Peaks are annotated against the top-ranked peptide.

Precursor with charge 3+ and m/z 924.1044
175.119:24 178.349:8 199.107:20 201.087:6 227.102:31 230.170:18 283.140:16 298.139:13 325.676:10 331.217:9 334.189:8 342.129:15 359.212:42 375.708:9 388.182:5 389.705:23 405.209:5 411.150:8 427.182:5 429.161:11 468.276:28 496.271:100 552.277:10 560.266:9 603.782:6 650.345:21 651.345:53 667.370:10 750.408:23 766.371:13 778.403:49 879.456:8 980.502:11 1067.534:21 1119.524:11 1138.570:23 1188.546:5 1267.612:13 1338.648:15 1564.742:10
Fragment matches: {"175.119": "y1", "405.209": "y3", "552.277": "y4", "651.345": "y5", "766.371": "y6", "879.456": "y7", "980.502": "y8", "1067.534": "y9", "1138.570": "y10", "1267.612": "y11", "1338.648": "y12", "1564.742": "y14", "359.212": "b1", "496.271": "b2", "650.345": "b4", "325.676": "b4^2", "778.403": "b5", "389.705": "b5^2", "1119.524": "b8", "560.266": "b8^2", "603.782": "b9^2", "388.182": "y3-17", "1188.546": "b9-18", "331.217": "a1", "468.276": "a2", "750.408": "a5", "199.107": "int PE-28", "201.087": "int EA", "227.102": "int PE", "283.140": "int PGQ", "298.139": "int PEA", "342.129": "int PED", "427.182": "int PEAE", "429.161": "int PEDS", "230.170": "cleaved tag"}
Rank 1: [TMT6plex]-EHPGQPEDSPEAEASTLDVFTER [secure, 99%]
Modifications: a TMT 6/10/11-plex tag on the N-terminus
Formula: C115[13C]4H181N30[15N]O45
Calculated monoisotopic mass: 2769.2932 Da
Precursor error: -0.7 ppm
Matched intensity: 94%
Backbone bonds with an ion: 17 of 22
Observed mass: 2769.291 Da
Stretches of unproven order: P3-G4, P6-D8, P10-E11, T21-E22

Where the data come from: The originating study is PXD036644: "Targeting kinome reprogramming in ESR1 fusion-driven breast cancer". Organisms in this study: Homo sapiens and Mus musculus. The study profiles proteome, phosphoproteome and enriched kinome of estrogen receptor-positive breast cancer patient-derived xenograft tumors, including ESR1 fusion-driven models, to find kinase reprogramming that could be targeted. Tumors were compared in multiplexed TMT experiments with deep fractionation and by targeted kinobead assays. The sample: material: patient-derived xenograft tumor; clinical group: ER-positive breast cancer; fraction: 04. Proteins were proteolysed with trypsin. Instrument: LTQ Orbitrap; fragmentation: HCD.